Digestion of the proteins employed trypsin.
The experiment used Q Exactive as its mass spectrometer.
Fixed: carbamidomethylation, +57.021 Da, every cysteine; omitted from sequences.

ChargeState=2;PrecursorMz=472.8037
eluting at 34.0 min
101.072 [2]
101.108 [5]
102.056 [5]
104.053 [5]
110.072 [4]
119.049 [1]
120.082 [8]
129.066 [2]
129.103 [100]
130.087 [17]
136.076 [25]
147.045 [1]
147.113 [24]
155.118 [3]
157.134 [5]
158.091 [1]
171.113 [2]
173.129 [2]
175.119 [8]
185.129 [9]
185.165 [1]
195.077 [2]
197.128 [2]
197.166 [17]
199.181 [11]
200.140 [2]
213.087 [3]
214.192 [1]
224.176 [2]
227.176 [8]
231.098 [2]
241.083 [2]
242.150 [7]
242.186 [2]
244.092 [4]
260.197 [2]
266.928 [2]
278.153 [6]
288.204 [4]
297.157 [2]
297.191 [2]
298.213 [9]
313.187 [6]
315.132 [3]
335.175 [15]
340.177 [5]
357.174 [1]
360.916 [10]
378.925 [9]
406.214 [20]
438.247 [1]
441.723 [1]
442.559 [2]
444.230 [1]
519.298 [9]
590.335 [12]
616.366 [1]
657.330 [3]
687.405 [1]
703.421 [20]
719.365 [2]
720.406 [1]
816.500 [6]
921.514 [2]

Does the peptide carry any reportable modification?
No modification to report.

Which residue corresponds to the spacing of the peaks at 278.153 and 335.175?
The spacing of 57.022 matches glycine (G), whose residue mass is 57.021.

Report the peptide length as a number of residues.
The peptide has 9 residues.

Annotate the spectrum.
[(147.113, "y1+ +K"), (278.153, "y2+ +M"), (335.175, "y3+ +G"), (406.214, "y4+ +A"), (519.298, "y5+ +I"), (590.335, "y6+ +A"), (703.421, "y7+ +I"), (816.500, "y8+ +I"), (242.186, "b2+ +KI"), (129.103, "y1-H2O+"), (130.087, "y1-NH3+"), (224.176, "b2-H2O+"), (101.108, "a1+"), (214.192, "a2+"), (242.150, "internal IAG"), (298.213, "internal IIA"), (313.187, "internal AIAG"), (104.053, "immonium M")]

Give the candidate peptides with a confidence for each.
{"KIIAIAGMK": "near certain"}

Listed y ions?
y1, y2, y3, y4, y5, y6, y7 and y8.

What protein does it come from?
1-acyl-sn-glycerol-3-phosphate acyltransferase (FUT82_00990, A0A0B7GYV1, Treponema phagedenis), residues 109 to 117.